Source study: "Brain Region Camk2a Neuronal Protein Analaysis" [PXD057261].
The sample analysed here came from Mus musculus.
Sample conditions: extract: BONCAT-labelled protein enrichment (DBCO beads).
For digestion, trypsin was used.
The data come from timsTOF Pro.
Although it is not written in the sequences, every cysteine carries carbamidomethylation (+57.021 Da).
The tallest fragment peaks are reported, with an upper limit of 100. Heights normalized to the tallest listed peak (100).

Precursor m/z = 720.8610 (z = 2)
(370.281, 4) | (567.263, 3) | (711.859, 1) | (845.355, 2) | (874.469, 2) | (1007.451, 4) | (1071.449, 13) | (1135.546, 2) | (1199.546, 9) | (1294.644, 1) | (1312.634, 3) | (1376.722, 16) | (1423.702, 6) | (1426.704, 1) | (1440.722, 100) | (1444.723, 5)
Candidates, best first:
1. KLKPEYDIM(+15.99)CK [almost certain, 99%]
Modifications: oxidation on M9
Formula: C63H105N15O19S2
Cleavages seen: 5 of 10
Taxon: Mus musculus
Peak annotations:
370.281 → b3
567.263 → y4
711.859 → prec-H2O++
845.355 → y6
874.469 → b7
1007.451 → y8-CH4SO
1071.449 → y8
1135.546 → y9-CH4SO
1199.546 → y9
1312.634 → y10
1440.722 → prec